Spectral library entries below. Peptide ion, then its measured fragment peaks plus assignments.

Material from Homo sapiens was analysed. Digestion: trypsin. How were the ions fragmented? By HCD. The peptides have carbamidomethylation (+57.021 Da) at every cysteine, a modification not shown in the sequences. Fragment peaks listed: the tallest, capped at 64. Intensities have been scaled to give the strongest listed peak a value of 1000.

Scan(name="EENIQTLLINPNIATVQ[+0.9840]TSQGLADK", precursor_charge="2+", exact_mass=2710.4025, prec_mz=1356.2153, data=[(259.092, 36, "b2"), (326.169, 30), (333.176, 29, "y3"), (355.125, 90, "b3-H2O"), (357.178, 27, "int ENI"), (366.138, 49), (373.135, 108, "b3"), (440.214, 59), (458.226, 30, "a4"), (468.210, 80, "b4-H2O"), (485.240, 26), (486.218, 87, "b4"), (503.283, 70, "y5"), (596.264, 32, "b5-H2O"), (614.283, 35, "b5"), (631.343, 29, "y6"), (679.306, 64), (680.293, 72), (682.345, 102), (697.312, 108, "b6-H2O"), (698.302, 60, "b6-NH3"), (715.321, 72, "b6"), (718.378, 102, "y7"), (792.389, 111), (793.375, 87), (795.421, 31), (810.399, 194, "b7-H2O"), (811.390, 127, "b7-NH3"), (819.419, 133, "y8"), (828.411, 162, "b7"), (906.458, 86), (923.484, 180, "b8-H2O"), (924.471, 198, "b8-NH3"), (941.493, 286, "b8"), (948.471, 251, "y9"), (1036.566, 95, "b9-H2O"), (1037.568, 104, "b9-NH3"), (1047.532, 85, "y10"), (1054.572, 143, "b9"), (1089.521, 30), (1132.566, 27), (1148.570, 127, "y11"), (1168.611, 29, "b10"), (1185.541, 79), (1219.617, 217, "y12"), (1332.688, 67, "y13"), (1392.695, 121), (1402.687, 26), (1426.723, 28), (1446.732, 83, "y14"), (1543.793, 933, "y15"), (1545.777, 71), (1562.822, 27), (1639.773, 63), (1640.821, 102, "y16-NH3"), (1641.777, 55), (1657.843, 1000, "y16"), (1661.865, 29), (1770.923, 406, "y17"), (1781.909, 28), (1884.011, 275, "y18"), (1997.110, 79, "y19"), (1998.053, 28), (2098.122, 76, "y20")])
P(correct): 0.99

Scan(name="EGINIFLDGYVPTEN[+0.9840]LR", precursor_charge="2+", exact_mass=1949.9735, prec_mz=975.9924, data=[(187.072, 50, "b2"), (200.140, 95, "int IN-CO"), (215.139, 40), (228.134, 118, "int IN"), (237.123, 73), (254.150, 68), (265.118, 100), (282.145, 57, "b3-H2O"), (285.155, 64, "int GIN"), (288.203, 331, "y2"), (300.154, 71, "b3"), (369.177, 50), (375.204, 63, "int NIF"), (376.188, 41, "int FLD"), (396.188, 158, "b4-H2O"), (397.170, 81, "b4-NH3"), (403.231, 61, "y3"), (414.198, 224, "b4"), (461.240, 80, "int YVPT"), (464.251, 45), (481.278, 56), (482.262, 131), (499.289, 98, "a5"), (509.272, 312, "b5-H2O"), (510.260, 112, "b5-NH3"), (527.284, 139, "b5"), (528.280, 40), (629.330, 47), (646.355, 46, "a6"), (656.340, 73, "b6-H2O"), (657.330, 99, "b6-NH3"), (674.351, 93, "b6"), (703.398, 57), (713.350, 39, "y6-NH3"), (729.386, 49), (730.373, 1000, "y6"), (770.409, 47, "b7-NH3"), (787.433, 40, "b7"), (802.460, 41), (829.441, 288, "y7"), (902.463, 43, "b8"), (915.547, 40), (924.063, 81), (933.075, 50), (966.600, 81), (967.103, 113), (967.576, 40), (992.503, 115, "y8"), (1049.527, 651, "y9"), (1122.558, 58), (1144.643, 50), (1153.535, 66), (1164.552, 644, "y10"), (1259.688, 98), (1266.654, 64), (1277.635, 610, "y11"), (1354.758, 50), (1360.736, 199), (1424.706, 849, "y12"), (1473.831, 64), (1478.713, 42), (1537.792, 129, "y13"), (1574.856, 57), (1651.839, 79, "y14")])
P(correct): 0.99